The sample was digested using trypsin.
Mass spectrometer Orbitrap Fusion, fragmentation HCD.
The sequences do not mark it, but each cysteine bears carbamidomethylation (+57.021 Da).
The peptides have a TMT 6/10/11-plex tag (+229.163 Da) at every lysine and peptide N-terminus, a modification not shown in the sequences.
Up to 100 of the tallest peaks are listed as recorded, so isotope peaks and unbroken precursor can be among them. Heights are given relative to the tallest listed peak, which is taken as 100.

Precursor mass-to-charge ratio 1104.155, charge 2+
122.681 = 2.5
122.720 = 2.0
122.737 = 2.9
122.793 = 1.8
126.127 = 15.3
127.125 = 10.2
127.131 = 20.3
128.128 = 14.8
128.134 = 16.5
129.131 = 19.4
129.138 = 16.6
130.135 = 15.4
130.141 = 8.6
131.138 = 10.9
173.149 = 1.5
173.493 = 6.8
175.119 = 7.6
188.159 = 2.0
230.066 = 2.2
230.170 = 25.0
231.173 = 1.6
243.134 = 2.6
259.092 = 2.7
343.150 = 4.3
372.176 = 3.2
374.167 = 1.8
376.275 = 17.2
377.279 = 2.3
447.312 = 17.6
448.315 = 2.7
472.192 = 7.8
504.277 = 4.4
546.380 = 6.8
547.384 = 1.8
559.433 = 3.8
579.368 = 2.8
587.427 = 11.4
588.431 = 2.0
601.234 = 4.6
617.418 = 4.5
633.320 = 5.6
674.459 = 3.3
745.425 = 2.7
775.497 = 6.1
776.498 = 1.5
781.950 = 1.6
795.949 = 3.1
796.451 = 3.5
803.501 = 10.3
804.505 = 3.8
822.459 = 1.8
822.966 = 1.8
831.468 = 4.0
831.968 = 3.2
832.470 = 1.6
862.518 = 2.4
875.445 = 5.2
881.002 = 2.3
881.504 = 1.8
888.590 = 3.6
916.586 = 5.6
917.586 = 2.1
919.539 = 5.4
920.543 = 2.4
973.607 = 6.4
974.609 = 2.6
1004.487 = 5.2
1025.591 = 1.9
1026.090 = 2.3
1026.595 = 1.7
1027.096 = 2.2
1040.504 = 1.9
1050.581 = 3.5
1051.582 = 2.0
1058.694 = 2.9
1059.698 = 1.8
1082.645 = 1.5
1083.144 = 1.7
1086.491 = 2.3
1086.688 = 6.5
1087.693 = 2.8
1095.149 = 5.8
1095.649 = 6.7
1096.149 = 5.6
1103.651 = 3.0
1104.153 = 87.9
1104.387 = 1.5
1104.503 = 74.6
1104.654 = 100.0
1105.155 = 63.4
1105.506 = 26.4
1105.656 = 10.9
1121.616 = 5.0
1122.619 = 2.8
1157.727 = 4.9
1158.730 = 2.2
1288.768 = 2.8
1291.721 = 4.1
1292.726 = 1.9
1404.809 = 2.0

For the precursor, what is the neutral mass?
2206.295 Da, where the mass equals 2 times (m/z − 1.00728).

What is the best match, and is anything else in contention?
KSEIGIAMGSGTAVAK 0.99

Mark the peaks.
m/z 376.275: y1
m/z 447.312: y2
m/z 546.380: y3
m/z 617.418: y4
m/z 862.518: y7
m/z 919.539: y8
m/z 1050.581: y9
m/z 1121.616: y10
m/z 1291.721: y12
m/z 1404.809: y13
m/z 587.427: b1
m/z 674.459: b2
m/z 803.501: b3
m/z 916.586: b4
m/z 973.607: b5
m/z 1086.688: b6
m/z 1157.727: b7
m/z 1288.768: b8
m/z 745.425: b11^2
m/z 795.949: b12^2
m/z 831.468: b13^2
m/z 881.002: b14^2
m/z 822.459: b13-H2O^2
m/z 559.433: a1
m/z 888.590: a4
m/z 1058.694: a6
m/z 1095.149: precursor-H2O^2
m/z 1104.153: precursor^2
m/z 243.134: int EI
m/z 230.170: tag ion
m/z 126.127: reporter
m/z 127.125: reporter
m/z 127.131: reporter
m/z 128.128: reporter
m/z 128.134: reporter
m/z 129.131: reporter
m/z 129.138: reporter
m/z 130.135: reporter
m/z 130.141: reporter
m/z 131.138: reporter
m/z 231.173: tag ion+i
m/z 377.279: y1+i
m/z 448.315: y2+i
m/z 547.384: y3+i
m/z 588.431: b1+i
m/z 796.451: b12^2+i
m/z 804.505: b3+i
m/z 822.966: b13-H2O^2+i
m/z 831.968: b13^2+i
m/z 832.470: b13^2+2i
m/z 881.504: b14^2+i
m/z 917.586: b4+i
m/z 920.543: y8+i
m/z 974.609: b5+i
m/z 1051.582: y9+i
m/z 1059.698: a6+i
m/z 1087.693: b6+i
m/z 1095.649: precursor-H2O^2+i
m/z 1096.149: precursor-H2O^2+2i
m/z 1104.654: precursor^2+i
m/z 1105.155: precursor^2+2i
m/z 1105.656: precursor^2+3i
m/z 1122.619: y10+i
m/z 1158.730: b7+i
m/z 1292.726: y12+i

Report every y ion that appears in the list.
y1, y2, y3, y4, y7, y8, y9, y10, y12 and y13.

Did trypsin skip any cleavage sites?
1, C-terminal to K1.

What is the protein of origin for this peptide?
Sarcoplasmic/endoplasmic reticulum calcium ATPase 2 (ATP2A2, P11607), residues 712 to 727 (shared; other genes: 4).

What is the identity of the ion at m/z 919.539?
m/z 919.539 corresponds to y8, i.e. the last 8 residues (GSGTAVAK), charge 1+.